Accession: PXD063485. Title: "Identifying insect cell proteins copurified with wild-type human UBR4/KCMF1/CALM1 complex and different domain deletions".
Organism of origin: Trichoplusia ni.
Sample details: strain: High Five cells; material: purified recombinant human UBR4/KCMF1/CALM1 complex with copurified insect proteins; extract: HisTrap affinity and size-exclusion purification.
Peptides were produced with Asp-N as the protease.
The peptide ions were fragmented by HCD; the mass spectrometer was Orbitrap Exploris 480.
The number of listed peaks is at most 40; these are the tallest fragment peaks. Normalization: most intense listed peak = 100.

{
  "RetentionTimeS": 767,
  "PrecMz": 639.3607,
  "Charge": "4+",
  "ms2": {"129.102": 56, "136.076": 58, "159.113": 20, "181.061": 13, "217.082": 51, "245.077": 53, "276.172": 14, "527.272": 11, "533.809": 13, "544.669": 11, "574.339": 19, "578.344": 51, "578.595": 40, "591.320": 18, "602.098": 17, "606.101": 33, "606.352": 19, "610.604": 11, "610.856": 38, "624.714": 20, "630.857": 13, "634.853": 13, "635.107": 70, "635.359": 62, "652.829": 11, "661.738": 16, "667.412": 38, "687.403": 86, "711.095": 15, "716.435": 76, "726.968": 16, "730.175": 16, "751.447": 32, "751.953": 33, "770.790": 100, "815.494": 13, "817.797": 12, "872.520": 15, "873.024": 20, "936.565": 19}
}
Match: DEYFKKNKKSAKRSVKRKQGE
Probability correct: 90%
Modified residues: none
Calculated monoisotopic mass: 2553.4140 Da
Share of listed intensity explained: 73%
Backbone bonds with an ion: 9 of 20
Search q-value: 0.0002
Residues the ladder does not order: S10-E21
Peaks accounted for:
immonium Y	136.076
a2	217.082
b2	245.077
int FK	276.172
b8^2+	527.272
y19^4+	578.344
y19^4+ iso1	578.595
b9^2+	591.320
y20^4+	610.604
y16^3+	624.714
precursor-H2O^4+	634.853
precursor-NH3^4+	635.107
precursor-NH3^4+ iso1	635.359
y17^3+	667.412
y12^2+	687.403
y18^3+	716.435
y13^2+	751.447
y13^2+ iso1	751.953
y19^3+	770.790
y14^2+	815.494
y15^2+	872.520
y15^2+ iso1	873.024
y16^2+	936.565